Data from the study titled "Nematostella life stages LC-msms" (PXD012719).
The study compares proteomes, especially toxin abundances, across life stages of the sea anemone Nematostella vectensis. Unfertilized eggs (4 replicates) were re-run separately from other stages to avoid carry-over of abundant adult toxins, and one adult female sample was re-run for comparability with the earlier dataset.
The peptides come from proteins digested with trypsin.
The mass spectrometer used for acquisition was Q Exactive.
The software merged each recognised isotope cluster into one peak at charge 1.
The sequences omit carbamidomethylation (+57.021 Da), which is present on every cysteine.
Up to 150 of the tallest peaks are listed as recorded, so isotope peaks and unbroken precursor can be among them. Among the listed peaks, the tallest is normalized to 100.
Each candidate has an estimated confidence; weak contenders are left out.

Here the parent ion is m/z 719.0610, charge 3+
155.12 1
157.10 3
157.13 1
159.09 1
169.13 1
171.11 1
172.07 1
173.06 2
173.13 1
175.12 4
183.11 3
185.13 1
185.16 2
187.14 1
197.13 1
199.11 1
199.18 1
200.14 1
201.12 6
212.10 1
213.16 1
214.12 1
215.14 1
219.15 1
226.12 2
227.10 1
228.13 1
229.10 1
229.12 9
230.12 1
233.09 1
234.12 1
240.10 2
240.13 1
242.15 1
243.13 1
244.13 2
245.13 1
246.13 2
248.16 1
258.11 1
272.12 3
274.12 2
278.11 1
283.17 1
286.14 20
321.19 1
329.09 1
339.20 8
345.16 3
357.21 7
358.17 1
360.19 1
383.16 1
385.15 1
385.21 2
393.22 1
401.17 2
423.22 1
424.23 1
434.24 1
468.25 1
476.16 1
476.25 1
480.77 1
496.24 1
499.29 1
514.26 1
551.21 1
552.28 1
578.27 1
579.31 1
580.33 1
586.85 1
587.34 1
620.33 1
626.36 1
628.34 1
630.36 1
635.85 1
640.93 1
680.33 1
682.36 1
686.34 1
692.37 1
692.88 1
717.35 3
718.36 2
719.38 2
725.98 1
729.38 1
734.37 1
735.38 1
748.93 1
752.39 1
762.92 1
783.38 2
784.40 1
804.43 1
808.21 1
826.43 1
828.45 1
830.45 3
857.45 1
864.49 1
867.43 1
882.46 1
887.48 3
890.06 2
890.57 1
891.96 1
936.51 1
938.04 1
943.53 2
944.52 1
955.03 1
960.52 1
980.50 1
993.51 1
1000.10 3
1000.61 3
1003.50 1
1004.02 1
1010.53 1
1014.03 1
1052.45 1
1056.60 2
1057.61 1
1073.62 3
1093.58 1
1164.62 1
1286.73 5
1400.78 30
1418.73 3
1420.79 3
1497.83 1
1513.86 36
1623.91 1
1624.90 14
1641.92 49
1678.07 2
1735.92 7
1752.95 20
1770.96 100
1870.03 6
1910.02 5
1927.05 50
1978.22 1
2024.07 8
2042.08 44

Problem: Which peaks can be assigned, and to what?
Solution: 175.12: y1 +R; 734.37: y6; 424.23: y7^2 +I; 480.77: y8^2 +L; 1073.62: y9 +L; 586.85: y10^2 +V; 1286.73: y11 +N; 1400.78: y12 +N; 1513.86: y13 +L; 1641.92: y14 +Q; 1770.96: y15 +E; 1870.03: y16 +V; 1927.05: y17 +G; 2042.08: y18 +D; 229.12: b2 +ID; 286.14: b3 +G; 385.21: b4 +V; 717.35: y6-NH3; 1056.60: y9-NH3; 692.37: y12-NH3^2; 748.93: y13-NH3^2; 1623.91: y14-H2O; 1624.90: y14-NH3; 1752.95: y15-H2O; 1910.02: y17-NH3; 955.03: y17-H2O^2; 2024.07: y18-H2O; 496.24: b5-H2O; 201.12: a2; 357.21: a4; 157.10: int. GV; 171.11: int. IG; 173.06: int. DG; 185.16: int. VL-CO; 200.14: int. LN-CO; 213.16: int. VL; 214.12: int. NV; 228.13: int. LN; 240.10: int. EQ-H2O; 242.15: int. QL; 258.11: int. EQ; 272.12: int. DGV; 401.17: int. DGVE; 735.38: y6 13C

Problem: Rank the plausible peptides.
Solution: IDGVEQLNNVLLIGMTNRR
Probability: 99%